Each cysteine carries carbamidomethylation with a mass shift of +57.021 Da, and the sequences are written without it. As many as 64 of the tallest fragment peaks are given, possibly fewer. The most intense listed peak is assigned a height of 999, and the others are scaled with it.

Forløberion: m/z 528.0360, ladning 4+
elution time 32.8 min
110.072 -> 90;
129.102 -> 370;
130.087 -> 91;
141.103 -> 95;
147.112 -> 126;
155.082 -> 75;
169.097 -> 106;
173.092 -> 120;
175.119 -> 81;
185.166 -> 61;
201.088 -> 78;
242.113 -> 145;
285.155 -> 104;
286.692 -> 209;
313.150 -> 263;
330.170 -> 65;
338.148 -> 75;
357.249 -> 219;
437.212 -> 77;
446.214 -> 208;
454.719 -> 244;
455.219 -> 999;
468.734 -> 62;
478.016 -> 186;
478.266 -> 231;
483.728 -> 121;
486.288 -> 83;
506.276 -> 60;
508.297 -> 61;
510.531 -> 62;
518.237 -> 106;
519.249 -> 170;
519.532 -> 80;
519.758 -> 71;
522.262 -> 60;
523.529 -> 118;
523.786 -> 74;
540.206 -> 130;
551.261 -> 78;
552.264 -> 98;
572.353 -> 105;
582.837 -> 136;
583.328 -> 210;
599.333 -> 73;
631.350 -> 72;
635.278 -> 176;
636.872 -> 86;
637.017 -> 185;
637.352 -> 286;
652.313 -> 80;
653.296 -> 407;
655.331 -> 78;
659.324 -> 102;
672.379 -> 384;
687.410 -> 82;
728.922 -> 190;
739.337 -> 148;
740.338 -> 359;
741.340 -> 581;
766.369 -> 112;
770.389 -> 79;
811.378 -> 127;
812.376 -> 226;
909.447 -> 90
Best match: AEHDSILAEKAEKDSKPIK
Conf.: 0.99
Chemical formula: C91H153N25O32; Cleavages seen: 12 of 18; Protein: Threonine--tRNA ligase 1, cytoplasmic (TARS1, P26639); Organism: Homo sapiens; Precursor neutral mass: 2108.115 Da; Stretches of unproven order: A1-E2, D4-S5, A11-K13, S15-K16, P17-I18
What each peak is:
147.11  y1+
357.25  y3+
286.69  y5++
687.41  y6+
508.30  y9++
636.87  y11++
672.38  y12++
728.92  y13++
486.29  y13+++
637.02  y17+++
478.02  y17++++
201.09  b2+
338.15  b3+
540.21  b5+
653.30  b6+
766.37  b7+
483.73  b9++
129.10  y1-H2O+
130.09  y1-NH3+
635.28  b6-H2O+
173.09  a2+
523.53  precursor-H2O++++
523.79  precursor-NH3++++
110.07  immonium H
478.27  y17++++ isotope
637.35  y17+++ isotope

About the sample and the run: Origin (species): Homo sapiens. The proteins were cleaved with trypsin. The fragmentation method was HCD.